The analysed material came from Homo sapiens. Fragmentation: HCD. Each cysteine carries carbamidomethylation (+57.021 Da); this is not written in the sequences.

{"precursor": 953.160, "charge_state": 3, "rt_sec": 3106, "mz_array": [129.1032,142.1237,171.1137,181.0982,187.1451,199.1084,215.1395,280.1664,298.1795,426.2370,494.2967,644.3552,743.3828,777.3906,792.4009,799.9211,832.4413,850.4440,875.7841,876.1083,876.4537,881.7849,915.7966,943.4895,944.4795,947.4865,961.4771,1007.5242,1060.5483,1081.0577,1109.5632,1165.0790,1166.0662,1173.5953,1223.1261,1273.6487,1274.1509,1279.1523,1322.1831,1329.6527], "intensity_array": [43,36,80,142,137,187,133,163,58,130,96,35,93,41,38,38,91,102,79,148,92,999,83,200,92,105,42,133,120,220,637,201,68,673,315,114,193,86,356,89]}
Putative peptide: LTPTVQGFQWTLRGPDVETSPFGAPR
Confidence: 99%
Molecular formula: C130H197N35O38
Calculated monoisotopic mass: 2856.4559 Da
Protein match: NBPF family member NBPF3 (NBPF3, Q9H094)
Protein's organism: Homo sapiens
Measured neutral mass: 2856.458 Da
Residues the ladder does not order: L1-T2, G14-D16, T19-S20, P21-R26
Fragment ions:
internal TP-CO	171.1137
internal TP-H2O	181.0982
a2	187.1451
internal TP	199.1084
b2	215.1395
internal PTV-H2O	280.1664
internal PTV	298.1795
internal PTVQ	426.2370
b5-H2O	494.2967
y6	644.3552
y14 2+	743.3828
y15 2+	799.9211
y8	832.4413
y16 2+	850.4440
y24 3+	881.7849
y17 2+	943.4895
precursor-NH3 3+	947.4865
y9	961.4771
y18 2+	1007.5242
y10	1060.5483
y19 2+	1081.0577
y20 2+	1109.5632
y21-NH3 2+	1165.0790
y21 2+	1173.5953
y22 2+	1223.1261
y23 2+	1273.6487
y23 2+ isotope	1274.1509
y24 2+	1322.1831
y13	1329.6527